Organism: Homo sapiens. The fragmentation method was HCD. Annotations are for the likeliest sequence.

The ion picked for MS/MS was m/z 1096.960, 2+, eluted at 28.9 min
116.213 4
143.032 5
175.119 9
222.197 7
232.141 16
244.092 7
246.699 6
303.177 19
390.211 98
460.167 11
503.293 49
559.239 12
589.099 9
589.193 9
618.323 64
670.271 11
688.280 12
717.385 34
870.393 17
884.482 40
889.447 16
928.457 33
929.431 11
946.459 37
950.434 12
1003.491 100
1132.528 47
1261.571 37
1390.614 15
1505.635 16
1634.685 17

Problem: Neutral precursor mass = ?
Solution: 2191.905 Da, i.e. (m/z − 1.00728) × 2.

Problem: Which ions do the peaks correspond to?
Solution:
y1 +R 175.119
y2 +G 232.141
y3 +A 303.177
y4 +S 390.211
y5 +I 503.293
y6 +D 618.323
y7 +V 717.385
y9 +GD 889.447
y10 +G 946.459
y11 +G 1003.491
y12 +E 1132.528
y13 +E 1261.571
y14 +E 1390.614
y15 +D 1505.635
y16 +E 1634.685
b5 559.239
b6 +E 688.280
y10-18 928.457
y10-17 929.431
b6-18 670.271
internal DQ 244.092
internal SDQE 460.167

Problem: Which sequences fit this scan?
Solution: VSDQEEDEEEGGGDVDISAGR, probability 99%

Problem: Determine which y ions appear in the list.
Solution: y1, y2, y3, y4, y5, y6, y7, y9, y10, y11, y12, y13, y14, y15 and y16.

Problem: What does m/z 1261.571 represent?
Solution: m/z 1261.571 is assigned as y13, that is, the last 13 residues (EEGGGDVDISAGR), charge 1+.

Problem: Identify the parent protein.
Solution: Protein unc-119 homolog B (UNC119B, A6NIH7), residues 118 to 138.